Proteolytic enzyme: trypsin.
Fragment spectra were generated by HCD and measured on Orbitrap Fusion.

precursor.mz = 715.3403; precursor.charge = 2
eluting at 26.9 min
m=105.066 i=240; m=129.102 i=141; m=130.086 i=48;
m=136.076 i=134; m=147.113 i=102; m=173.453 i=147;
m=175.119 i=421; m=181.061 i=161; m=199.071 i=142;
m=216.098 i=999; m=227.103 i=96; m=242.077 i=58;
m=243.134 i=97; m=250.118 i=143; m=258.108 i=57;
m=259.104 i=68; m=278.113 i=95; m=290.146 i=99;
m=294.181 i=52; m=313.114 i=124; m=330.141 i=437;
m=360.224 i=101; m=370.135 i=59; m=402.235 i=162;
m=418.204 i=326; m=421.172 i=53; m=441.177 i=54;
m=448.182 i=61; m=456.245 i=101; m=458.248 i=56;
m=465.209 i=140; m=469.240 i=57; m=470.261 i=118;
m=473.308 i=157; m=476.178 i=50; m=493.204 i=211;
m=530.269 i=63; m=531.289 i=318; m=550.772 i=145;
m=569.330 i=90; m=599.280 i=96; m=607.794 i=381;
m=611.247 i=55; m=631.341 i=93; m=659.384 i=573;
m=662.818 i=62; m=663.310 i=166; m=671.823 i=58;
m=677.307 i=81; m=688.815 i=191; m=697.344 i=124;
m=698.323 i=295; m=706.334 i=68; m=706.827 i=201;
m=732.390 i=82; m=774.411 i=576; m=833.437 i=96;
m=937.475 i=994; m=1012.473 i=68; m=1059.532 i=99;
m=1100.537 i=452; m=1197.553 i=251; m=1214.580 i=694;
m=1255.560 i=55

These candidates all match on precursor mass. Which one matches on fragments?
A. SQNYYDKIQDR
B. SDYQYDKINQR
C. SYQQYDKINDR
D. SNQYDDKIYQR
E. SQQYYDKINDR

Result: A, SQNYYDKIQDR. How many b and y ions does each candidate match? 18 for A, 3 for B, 4 for C, 9 for D and 7 for E.

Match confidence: 99%
Fragment matches: 136.076 immonium Y | 175.119 y1 | 199.071 b2-NH3 | 216.098 b2 | 250.118 internal-NY-CO | 278.113 internal-NY | 290.146 y2 | 313.114 b3-NH3 | 330.141 b3 | 418.204 y3 | 441.177 internal-NYY | 465.209 a4 | 469.240 y7++ | 476.178 b4-NH3 | 493.204 b4 | 531.289 y4 | 550.772 y8++ | 599.280 y9-NH3++ | 607.794 y9++ | 659.384 y5 | 662.818 y10-H2O++ | 663.310 y10-NH3++ | 671.823 y10++ | 706.334 prec-H2O++ | 706.827 prec-NH3++ | 774.411 y6 | 937.475 y7 | 1012.473 b8 | 1100.537 y8 | 1197.553 y9-NH3 | 1214.580 y9 | 1255.560 b10